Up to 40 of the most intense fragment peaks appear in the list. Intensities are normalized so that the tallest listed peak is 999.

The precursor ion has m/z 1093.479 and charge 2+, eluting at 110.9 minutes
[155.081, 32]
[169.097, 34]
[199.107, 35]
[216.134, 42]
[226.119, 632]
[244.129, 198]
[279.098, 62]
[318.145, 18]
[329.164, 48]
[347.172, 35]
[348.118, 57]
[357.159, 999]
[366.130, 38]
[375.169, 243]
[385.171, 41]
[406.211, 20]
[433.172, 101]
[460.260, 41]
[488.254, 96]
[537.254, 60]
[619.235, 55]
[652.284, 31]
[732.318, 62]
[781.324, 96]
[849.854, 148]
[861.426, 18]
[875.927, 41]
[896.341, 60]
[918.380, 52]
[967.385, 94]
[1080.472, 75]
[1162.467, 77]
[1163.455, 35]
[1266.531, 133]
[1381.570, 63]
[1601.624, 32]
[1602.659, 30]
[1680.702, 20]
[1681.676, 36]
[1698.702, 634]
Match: [+57.0215]-VSMIPGYDGEIADEDMC[+57.0215]VK
Probability: 75%
Measured neutral mass: 2184.943 Da
What each peak is:
[155.081, 32] "int PG"
[169.097, 34] "n/a"
[199.107, 35] "n/a"
[216.134, 42] "a2"
[226.119, 632] "b2-H2O"
[244.129, 198] "b2"
[279.098, 62] "int YD"
[318.145, 18] "int PGY"
[329.164, 48] "n/a"
[347.172, 35] "a3"
[348.118, 57] "n/a"
[357.159, 999] "b3-H2O"
[366.130, 38] "n/a"
[375.169, 243] "b3"
[385.171, 41] "n/a"
[406.211, 20] "y3"
[433.172, 101] "int PGYD"
[460.260, 41] "a4"
[488.254, 96] "b4"
[537.254, 60] "y4"
[619.235, 55] "int PGYDGE"
[652.284, 31] "y5"
[732.318, 62] "n/a"
[781.324, 96] "y6"
[849.854, 148] "y15^2+"
[861.426, 18] "n/a"
[875.927, 41] "n/a"
[896.341, 60] "y7"
[918.380, 52] "n/a"
[967.385, 94] "y8"
[1080.472, 75] "y9"
[1162.467, 77] "n/a"
[1163.455, 35] "n/a"
[1266.531, 133] "y11"
[1381.570, 63] "y12"
[1601.624, 32] "n/a"
[1602.659, 30] "n/a"
[1680.702, 20] "y15-H2O"
[1681.676, 36] "y15-NH3"
[1698.702, 634] "y15"

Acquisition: Derived from Caenorhabditis elegans. Sample details: material: whole animals, neuronal proteins labelled by TurboID; genotype: pan-neuronal pkc-1(A160E) gain of function; pan-neuronal TurboID; time: young adult; extract: streptavidin-enriched proteins, total peptides. enzyme=trypsin. Fragmentation was carried out by HCD, with Q Exactive HF as the instrument.